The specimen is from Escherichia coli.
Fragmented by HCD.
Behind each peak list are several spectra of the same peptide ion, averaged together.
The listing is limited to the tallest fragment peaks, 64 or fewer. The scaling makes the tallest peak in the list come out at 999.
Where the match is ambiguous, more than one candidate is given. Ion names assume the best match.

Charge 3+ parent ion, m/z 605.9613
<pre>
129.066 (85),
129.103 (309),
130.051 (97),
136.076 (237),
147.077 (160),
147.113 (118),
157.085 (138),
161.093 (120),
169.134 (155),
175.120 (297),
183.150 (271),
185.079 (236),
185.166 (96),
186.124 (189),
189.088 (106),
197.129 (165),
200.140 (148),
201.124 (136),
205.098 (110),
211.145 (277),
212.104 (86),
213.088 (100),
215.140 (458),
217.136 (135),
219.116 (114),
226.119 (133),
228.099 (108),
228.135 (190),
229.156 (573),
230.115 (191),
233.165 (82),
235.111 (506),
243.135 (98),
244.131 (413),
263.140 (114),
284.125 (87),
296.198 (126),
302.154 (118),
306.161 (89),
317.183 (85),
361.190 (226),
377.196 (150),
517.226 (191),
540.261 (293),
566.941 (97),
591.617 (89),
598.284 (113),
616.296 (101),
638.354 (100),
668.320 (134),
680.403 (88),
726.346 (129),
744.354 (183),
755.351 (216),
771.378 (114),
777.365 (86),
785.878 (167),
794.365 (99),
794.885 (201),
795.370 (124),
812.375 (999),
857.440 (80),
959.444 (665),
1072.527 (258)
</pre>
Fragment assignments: 175.120 -> y_1 +R, 306.161 -> y_2 +M, 377.196 -> y_3 +A, 540.261 -> y_4 +Y, 668.320 -> y_5 +Q, 755.351 -> y_6 +S, 812.375 -> y_7 +G, 959.444 -> y_8 +F, 1072.527 -> y_9 +L, 189.088 -> b_2 +TS, 517.226 -> b_6, 616.296 -> b_7 +V, 744.354 -> b_8 +Q, 857.440 -> b_9 +L, 794.365 -> y_7-H2O, 228.099 -> b_3-H2O, 598.284 -> b_7-H2O, 726.346 -> b_8-H2O, 161.093 -> a_2, 200.140 -> internal-VQ-CO, 205.098 -> internal-FG, 226.119 -> internal-SGV-H2O, 228.135 -> internal-VQ, 235.111 -> internal-YA, 244.131 -> internal-SGV, 136.076 -> imm(Y)
Potential peptides:
1) TSGVGDVQLFGSQYAMR | 99%
Modified residues: none | Molecular formula: C78H122N22O26S | Monoisotopic mass: 1814.8621 Da | Intensity explained: 50% | Bonds covered: 12 of 16 | From protein: Multidrug efflux pump subunit AcrB (acrB, P31224) | Residues the ladder does not order: T1-S2, G3-D6